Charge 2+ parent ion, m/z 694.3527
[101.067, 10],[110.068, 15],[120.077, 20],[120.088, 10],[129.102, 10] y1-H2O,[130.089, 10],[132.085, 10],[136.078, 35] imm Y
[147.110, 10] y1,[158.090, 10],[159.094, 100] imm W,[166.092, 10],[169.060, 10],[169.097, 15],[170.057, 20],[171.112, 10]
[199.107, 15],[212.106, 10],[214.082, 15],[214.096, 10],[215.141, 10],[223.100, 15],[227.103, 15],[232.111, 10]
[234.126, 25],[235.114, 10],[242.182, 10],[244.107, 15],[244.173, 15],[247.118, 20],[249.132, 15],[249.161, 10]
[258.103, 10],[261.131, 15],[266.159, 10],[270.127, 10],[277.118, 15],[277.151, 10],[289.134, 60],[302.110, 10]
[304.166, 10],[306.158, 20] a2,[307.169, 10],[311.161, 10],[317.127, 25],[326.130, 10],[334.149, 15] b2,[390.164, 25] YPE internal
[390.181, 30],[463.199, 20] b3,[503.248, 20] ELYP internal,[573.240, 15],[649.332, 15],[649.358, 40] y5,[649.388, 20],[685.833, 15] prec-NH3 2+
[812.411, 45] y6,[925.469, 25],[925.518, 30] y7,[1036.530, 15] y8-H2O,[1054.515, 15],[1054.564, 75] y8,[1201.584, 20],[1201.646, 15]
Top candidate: WFELYPEYLK
Confidence in the match: very high, 99%
Could also be: -
Molecular formula: C71H94N12O17 | Theoretical neutral mass: 1386.6860 Da | Precursor error: +3.5 ppm | Share of listed intensity explained: 39% | Backbone bonds with an ion: 5 of 9 | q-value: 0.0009 | Species: Cannabis sativa | Observed mass: 1386.691 Da

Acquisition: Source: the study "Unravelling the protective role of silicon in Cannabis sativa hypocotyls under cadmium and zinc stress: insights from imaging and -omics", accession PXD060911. The sample originates from Cannabis sativa. Conditions of this sample: material: hypocotyl; treatment: cadmium + silicon. Enzymatic digestion was performed using trypsin. Instrument: TripleTOF 6600 (fragmentation by CID).